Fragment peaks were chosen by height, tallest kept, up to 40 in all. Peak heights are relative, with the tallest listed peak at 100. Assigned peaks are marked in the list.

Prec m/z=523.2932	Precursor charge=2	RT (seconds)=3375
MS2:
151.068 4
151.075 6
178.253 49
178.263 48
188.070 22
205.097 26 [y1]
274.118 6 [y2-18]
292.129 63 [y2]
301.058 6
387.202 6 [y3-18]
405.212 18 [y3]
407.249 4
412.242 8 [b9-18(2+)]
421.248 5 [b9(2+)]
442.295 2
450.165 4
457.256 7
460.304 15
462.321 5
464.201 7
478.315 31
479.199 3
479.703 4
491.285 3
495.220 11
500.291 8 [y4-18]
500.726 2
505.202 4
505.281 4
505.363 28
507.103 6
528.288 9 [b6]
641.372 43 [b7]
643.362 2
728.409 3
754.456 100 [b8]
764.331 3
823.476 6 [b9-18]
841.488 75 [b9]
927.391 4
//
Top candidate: ATRGAALLSW
Chance of being right: 99%
Elemental formula: C47H76N14O13
Theoretical neutral mass: 1044.5716 Da
Precursor error: +0.2 ppm
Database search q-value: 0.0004
From protein: Nuclear mitotic apparatus protein 1 (NUMA1, Q14980)
Residues: 5-14
Measured neutral mass: 1044.572 Da
Stretches of unproven order: A1-A6

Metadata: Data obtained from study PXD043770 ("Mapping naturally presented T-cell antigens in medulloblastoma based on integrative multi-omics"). Species sampled: Homo sapiens. Recorded for this sample: material: brain tumor tissue; clinical group: medulloblastoma; extract: HLA class I immunoprecipitation (W6/32). There was no protease digestion in this experiment. Instrument used: Orbitrap Fusion Lumos. Fragmentation used: CID.